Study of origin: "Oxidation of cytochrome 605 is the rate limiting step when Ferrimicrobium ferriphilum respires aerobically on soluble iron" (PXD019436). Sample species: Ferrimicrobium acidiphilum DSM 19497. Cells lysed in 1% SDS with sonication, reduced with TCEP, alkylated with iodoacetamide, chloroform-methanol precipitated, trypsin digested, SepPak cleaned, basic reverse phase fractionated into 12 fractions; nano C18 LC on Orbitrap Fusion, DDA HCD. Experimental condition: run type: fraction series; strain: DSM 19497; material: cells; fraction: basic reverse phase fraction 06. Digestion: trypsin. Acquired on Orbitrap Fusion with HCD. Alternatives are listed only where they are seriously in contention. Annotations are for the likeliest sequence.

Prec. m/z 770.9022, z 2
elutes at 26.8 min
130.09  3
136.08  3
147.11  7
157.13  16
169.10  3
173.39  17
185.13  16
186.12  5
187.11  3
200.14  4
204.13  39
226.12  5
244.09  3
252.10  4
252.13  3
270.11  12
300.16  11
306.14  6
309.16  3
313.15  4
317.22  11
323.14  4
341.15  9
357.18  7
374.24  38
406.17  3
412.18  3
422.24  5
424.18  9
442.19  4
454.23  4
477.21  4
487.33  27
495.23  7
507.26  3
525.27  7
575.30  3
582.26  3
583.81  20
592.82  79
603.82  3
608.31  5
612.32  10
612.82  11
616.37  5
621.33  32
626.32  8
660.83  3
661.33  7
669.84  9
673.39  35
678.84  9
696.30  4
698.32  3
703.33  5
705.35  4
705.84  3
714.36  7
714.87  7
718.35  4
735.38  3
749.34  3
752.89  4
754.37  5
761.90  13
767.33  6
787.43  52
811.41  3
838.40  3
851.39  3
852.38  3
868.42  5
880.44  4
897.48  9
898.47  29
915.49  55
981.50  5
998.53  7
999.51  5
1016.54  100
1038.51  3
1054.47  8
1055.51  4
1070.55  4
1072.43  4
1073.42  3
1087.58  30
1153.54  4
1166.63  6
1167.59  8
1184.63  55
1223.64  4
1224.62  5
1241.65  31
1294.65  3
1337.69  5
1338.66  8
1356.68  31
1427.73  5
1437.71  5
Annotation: y1 (147.11); y2 (204.13); y3 (317.22); y4 (374.24); y5 (487.33); y6 (616.37); y7 (673.39); y8 (787.43); y9 (915.49); y10 (1016.54); y11 (1087.58); y12 (1184.63); y12(2+) (592.82); y13 (1241.65); y13(2+) (621.33); y14 (1356.68); y14(2+) (678.84); y15 (1427.73); y15(2+) (714.36); b2 (185.13); b3 (300.16); b4 (357.18); b5 (454.23); b6 (525.27); b7 (626.32); b8 (754.37); b9 (868.42); b11 (1054.47); y1-NH3 (130.09); y2-H2O (186.12); y2-NH3 (187.11); y9-H2O (897.48); y9-NH3 (898.47); y10-H2O (998.53); y10-NH3 (999.51); y11-NH3 (1070.55); y12-H2O (1166.63); y12-NH3 (1167.59); y12-H2O(2+) (583.81); y13-H2O (1223.64); y13-NH3 (1224.62); y13-H2O(2+) (612.32); y13-NH3(2+) (612.82); y14-H2O (1338.66); y14-H2O(2+) (669.84); y15-H2O(2+) (705.35); y15-NH3(2+) (705.84); b6-H2O (507.26); b7-H2O (608.31); b9-NH3 (851.39); a2 (157.13); p-H2O(2+) (761.90); int PA (169.10); int GPA (226.12); int ADG (244.09); int DGP (270.11); int ADGP (341.15); y15(2+) 13C (714.87)
Proposed peptides:
1) LADGPATQNGELGLGK	99%
Molecular formula: C65H109N19O24 | Calculated mass: 1539.7893 Da | Explained intensity: 84% | Bonds covered: 15 of 15 | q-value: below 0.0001 | Protein: DNA-directed RNA polymerase subunit beta (rpoB, A0A0D8FWV3) | Residues: 693-708 | Order not shown by the fragments: none